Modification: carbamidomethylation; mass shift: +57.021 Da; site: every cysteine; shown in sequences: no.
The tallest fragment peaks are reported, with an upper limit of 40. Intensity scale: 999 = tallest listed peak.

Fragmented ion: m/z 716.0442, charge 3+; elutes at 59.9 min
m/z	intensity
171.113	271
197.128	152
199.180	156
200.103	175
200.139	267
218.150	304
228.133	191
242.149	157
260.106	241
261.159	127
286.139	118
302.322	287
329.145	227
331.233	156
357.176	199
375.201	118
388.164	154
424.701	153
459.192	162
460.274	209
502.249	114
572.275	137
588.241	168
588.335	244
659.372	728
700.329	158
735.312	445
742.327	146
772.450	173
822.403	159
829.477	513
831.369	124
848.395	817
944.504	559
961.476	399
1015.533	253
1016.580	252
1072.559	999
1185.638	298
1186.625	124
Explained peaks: 218.150 = y2, 331.233 = y3, 460.274 = y4, 588.335 = y5, 659.372 = y6, 772.450 = y7, 829.477 = y8, 944.504 = y9, 1015.533 = y10, 1072.559 = y11, 1185.638 = y12, 260.106 = b2, 388.164 = b3, 588.241 = b5, 735.312 = b6, 848.395 = b7, 961.476 = b8, 200.139 = y2-H2O, 831.369 = b7-NH3, 171.113 = internal IG, 200.103 = internal QA, 242.149 = internal IGA, 261.159 = internal FL, 286.139 = internal DGL, 329.145 = internal QAE, 357.176 = internal IGAD
Assignment: MQQAEFLIIGADGLAQEIAK, confident
Modified residues: none | Elemental formula: C95H156N24O30S | Monoisotopic mass: 2145.1140 Da | Order not fixed by the main ion series: M1-Q2, A4-E5, A19-K20

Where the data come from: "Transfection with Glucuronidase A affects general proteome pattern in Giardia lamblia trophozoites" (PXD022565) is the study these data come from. The analysed material came from Giardia duodenalis assemblage B. Sample details: strain: WBC6; material: trophozoites; genotype: wild type (untransfected); medium: modified TYI-S-33. The protease here was trypsin. Measured on Q Exactive HF (HCD).